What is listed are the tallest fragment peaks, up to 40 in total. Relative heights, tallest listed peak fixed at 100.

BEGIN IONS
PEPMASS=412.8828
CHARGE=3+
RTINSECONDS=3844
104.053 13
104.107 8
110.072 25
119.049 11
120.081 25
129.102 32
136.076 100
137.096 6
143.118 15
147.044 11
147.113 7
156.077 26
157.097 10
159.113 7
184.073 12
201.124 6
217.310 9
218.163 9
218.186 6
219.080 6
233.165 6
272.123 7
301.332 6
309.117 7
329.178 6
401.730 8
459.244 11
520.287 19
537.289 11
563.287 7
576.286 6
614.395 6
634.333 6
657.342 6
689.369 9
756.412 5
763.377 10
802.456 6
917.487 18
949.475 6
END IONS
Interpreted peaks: 110.072: Imm-H, 129.102: int(GV-CO), 136.076: Imm-Y, 156.077: y1, 157.097: int(GV), 272.123: int(GVD), 401.730: y6^2, 459.244: y7^2, 537.289: y9^2, 576.286: y4, 689.369: y5, 802.456: y6, 917.487: y7
Best hit: YGVDLIRYTH
Assignment confidence: almost certain, 99%
Mods: none
Elemental formula: C57H85N15O16
Monoisotopic mass: 1235.6299 Da
Mass error: -2.7 ppm
Share of listed intensity explained: 53%
Backbone bonds with an ion: 6 of 9
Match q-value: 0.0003
Species: Mus musculus
Measured neutral mass: 1235.627 Da
Termini: one end was not made by the enzyme
Order not shown by the fragments: G2-V3, R7-T9

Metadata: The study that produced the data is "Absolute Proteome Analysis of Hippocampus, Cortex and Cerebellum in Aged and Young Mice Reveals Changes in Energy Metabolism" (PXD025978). Sample organism: Mus musculus. Sample conditions: strain: C57BL/10J; extract: SDS lysate, MED FASP LysC and trypsin digest. The peptides come from proteins digested with trypsin. Note that the data were acquired on Q Exactive HF with HCD fragmentation.